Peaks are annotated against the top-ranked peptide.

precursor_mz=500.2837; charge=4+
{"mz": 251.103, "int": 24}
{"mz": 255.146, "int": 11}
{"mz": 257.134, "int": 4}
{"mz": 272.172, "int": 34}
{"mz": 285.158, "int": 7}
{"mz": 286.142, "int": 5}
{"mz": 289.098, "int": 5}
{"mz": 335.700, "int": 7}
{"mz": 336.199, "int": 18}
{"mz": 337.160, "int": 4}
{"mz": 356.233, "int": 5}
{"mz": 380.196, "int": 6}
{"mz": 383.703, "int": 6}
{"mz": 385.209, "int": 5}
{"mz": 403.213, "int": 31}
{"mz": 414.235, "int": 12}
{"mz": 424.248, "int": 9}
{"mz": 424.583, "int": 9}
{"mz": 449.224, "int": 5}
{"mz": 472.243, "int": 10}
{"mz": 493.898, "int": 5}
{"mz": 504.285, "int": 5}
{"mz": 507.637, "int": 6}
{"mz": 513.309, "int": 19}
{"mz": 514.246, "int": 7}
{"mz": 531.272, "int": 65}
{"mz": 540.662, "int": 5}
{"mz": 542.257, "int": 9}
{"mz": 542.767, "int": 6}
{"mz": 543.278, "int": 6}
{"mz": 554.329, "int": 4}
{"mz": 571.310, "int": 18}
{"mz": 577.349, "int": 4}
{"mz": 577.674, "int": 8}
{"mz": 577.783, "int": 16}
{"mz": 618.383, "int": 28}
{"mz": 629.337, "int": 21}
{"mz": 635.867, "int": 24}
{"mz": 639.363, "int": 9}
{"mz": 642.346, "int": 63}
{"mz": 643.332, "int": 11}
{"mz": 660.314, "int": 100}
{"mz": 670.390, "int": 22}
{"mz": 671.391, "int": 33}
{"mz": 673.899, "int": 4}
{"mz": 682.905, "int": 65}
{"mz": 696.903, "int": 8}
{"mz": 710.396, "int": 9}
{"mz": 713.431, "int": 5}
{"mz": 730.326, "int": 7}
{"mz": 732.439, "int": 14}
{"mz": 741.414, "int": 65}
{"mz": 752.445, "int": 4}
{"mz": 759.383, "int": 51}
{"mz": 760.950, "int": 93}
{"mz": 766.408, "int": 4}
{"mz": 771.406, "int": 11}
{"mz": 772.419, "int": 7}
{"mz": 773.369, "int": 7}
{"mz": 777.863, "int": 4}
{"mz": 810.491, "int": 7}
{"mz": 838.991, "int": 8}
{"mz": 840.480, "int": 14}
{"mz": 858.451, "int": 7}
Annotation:
- y11^2, 618.38
- y12^2 +E, 682.91
- y13^2 +V, 732.44
- y14^2 +G, 760.95
- y14^3, 507.64
- y15^2 +V, 810.49
- y15^3, 540.66
- y16^2 +G, 838.99
- b2 +SY, 251.10
- y12-H2O^2, 673.90
- internal-AGVG, 285.16
- internal-GVE, 286.14
- internal-VGVE, 385.21
Assignment: SYAGVGVEGLRPGELRPLK, 90%
Elemental formula: C89H148N26O26 | Error: -0.1 ppm | Cleavages seen: 7 of 18 | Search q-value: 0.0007

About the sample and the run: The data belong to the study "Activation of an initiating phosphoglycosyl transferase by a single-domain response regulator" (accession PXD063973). The sample material stems from Myxococcus xanthus DK 1622. Conditions of this sample: strain: DK1622 background; material: cells. Protease for the digest: trypsin. Peptides were fragmented with HCD and the spectra were recorded on Orbitrap Exploris 480.